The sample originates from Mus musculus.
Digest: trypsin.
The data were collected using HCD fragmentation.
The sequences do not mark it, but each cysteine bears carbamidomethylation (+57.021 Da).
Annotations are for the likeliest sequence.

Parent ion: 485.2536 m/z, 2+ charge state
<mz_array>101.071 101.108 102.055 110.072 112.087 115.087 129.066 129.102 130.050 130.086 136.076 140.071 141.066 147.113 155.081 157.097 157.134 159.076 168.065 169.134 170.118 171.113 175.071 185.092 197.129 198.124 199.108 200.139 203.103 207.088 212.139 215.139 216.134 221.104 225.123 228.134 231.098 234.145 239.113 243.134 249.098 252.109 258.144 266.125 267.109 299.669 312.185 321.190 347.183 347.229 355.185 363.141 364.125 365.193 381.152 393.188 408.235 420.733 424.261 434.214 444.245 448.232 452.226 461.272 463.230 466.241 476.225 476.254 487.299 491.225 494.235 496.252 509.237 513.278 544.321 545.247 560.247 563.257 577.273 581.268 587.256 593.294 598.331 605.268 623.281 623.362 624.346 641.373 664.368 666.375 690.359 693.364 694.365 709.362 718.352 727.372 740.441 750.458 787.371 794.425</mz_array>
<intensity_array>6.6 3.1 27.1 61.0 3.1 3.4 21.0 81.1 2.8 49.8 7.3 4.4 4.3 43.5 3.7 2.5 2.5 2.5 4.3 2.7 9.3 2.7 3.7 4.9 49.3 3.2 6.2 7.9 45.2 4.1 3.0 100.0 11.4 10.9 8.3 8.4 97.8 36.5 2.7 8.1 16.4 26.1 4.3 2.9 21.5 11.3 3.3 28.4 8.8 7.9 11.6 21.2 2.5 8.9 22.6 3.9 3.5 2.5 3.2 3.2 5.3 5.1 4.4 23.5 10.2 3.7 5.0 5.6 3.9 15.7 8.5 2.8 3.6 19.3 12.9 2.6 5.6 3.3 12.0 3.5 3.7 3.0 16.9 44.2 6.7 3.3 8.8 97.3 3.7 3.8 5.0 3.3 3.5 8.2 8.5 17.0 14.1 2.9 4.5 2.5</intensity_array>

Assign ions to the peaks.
{"101.108": "imm K", "102.055": "a1+", "110.072": "imm H", "129.102": "y1-H2O+", "130.086": "y1-NH3+", "147.113": "y1+", "215.139": "a2+", "216.134": "y2-H2O+", "225.123": "b2-H2O+", "234.145": "y2+", "243.134": "b2+", "299.669": "y5++", "347.229": "y3+", "355.185": "y6-H2O++", "363.141": "int EHN-H2O", "365.193": "int HNL", "381.152": "int EHN", "420.733": "y7++", "444.245": "y4-NH3+", "452.226": "int HNLS", "461.272": "y4+", "491.225": "b4-H2O+", "494.235": "int IEHN", "509.237": "b4+", "598.331": "y5+", "605.268": "b5-H2O+", "623.281": "b5+", "709.362": "y6-H2O+", "718.352": "b6-H2O+", "727.372": "y6+"}

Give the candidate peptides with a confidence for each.
EIEHNLSK
Confidence in the match: 0.99
Probable co-eluting peptide: TEVPGPRSK [z=2] - b2+ 231.098, y4+ 487.299, y5+ 544.321, y6+ 641.373, y7+ 740.441